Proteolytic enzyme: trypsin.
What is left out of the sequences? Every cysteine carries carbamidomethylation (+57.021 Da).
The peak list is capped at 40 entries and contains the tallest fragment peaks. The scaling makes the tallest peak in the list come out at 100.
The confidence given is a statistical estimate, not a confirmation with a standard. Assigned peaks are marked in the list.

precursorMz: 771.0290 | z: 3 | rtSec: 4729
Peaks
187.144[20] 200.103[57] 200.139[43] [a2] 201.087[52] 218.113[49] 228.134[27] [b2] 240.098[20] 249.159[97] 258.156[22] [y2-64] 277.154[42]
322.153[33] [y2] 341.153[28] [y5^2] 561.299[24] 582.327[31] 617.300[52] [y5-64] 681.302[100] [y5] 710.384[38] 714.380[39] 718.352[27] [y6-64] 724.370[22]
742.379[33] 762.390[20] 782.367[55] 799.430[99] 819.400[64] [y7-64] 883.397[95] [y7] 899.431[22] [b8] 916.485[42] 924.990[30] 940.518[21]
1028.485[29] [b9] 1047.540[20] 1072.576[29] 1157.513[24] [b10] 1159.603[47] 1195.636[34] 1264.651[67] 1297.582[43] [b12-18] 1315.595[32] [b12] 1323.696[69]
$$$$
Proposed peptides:
#1 NISVHGYQEEGTITTPFDM[+15.9949]R 90%
Calculated mass: 2310.0587 Da | Mass error: +2.8 ppm | Intensity explained: 38% | Cleavages seen: 8 of 19 | Specificity: one end was not made by the enzyme | Order not shown by the fragments: N1-I2, S3-Q8, G11-T12, P16-D18, M19-R20